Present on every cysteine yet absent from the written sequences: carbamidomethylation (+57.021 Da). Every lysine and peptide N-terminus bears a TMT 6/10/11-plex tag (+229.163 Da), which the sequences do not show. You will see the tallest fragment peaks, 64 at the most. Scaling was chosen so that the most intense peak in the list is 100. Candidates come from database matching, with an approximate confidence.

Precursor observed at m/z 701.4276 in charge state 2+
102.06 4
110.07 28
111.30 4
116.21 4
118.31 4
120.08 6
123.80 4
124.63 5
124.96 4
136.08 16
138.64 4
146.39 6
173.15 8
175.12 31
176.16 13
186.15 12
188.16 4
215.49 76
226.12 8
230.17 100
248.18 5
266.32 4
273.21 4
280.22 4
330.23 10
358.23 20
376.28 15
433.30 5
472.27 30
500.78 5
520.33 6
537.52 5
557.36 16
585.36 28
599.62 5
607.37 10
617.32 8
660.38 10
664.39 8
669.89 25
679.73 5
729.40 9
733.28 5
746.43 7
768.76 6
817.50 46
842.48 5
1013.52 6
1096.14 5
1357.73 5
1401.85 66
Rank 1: QNLPLSSGK - 99%
Precursor error: +1.0 ppm
Share of listed intensity explained: 48%
Backbone bonds with an ion: 7 of 8
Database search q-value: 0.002
Species: Homo sapiens
Neutral mass: 1400.841 Da
Marked peaks: 230.17: tag ion, 330.23: a1, 358.23: b1, 376.28: y1, 433.30: y2, 472.27: b2, 520.33: y3, 557.36: a3, 585.36: b3, 607.37: y4, 817.50: y6, 1401.85: prec

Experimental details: The sample analysed here came from Homo sapiens. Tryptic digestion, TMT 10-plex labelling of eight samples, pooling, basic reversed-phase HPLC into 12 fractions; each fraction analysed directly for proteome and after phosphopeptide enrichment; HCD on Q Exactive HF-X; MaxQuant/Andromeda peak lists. Sample conditions: strain: iPSC line with NKX2-1 GFP and SFTPC tdTomato reporters; material: iPSC-derived alveolar epithelial type 2 cells; genotype: doxycycline-inducible KRAS G12D in AAVS1; extract: whole proteome; tmt mix: doxycycline vs vehicle. Digest: trypsin. Acquisition instrument: Q Exactive HF-X. Charge deconvolution was applied to those fragments whose charge was readable.